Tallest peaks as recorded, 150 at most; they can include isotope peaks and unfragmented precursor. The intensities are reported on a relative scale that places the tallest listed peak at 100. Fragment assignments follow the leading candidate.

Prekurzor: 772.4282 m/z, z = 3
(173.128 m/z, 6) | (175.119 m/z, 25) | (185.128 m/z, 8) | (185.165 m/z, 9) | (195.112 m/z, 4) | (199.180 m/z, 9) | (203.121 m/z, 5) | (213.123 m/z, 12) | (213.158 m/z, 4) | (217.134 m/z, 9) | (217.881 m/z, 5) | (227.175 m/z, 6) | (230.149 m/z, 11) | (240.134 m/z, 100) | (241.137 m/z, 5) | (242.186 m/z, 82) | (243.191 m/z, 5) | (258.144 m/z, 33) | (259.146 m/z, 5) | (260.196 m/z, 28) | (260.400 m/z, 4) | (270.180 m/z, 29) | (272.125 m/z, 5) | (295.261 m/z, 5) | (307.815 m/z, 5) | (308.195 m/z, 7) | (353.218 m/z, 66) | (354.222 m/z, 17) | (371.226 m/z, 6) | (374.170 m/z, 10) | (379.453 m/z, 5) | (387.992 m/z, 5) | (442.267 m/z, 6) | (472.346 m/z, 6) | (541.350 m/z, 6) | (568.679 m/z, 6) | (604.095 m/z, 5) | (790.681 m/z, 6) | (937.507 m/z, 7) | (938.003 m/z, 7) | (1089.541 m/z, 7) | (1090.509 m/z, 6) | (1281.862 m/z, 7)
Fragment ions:
175.119: y1
541.350: y4
937.507: y16 2+
258.144: b2
371.226: b3
442.267: b4
240.134: b2-H2O
353.218: b3-H2O
230.149: a2
185.128: internal-LA
374.170: internal-PFE
241.137: b2-H2O isotope
259.146: b2 isotope
354.222: b3-H2O isotope
938.003: y16 2+ isotope
Best candidate: [+57.0215]-ISLAPFEFGYAVTLAHPIRR
Probability correct: 40%
Also possible: anything else (confidence 60%)
Observed mass: 2314.263 Da

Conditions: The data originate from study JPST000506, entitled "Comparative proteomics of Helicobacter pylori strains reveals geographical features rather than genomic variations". Cleavage enzyme: trypsin.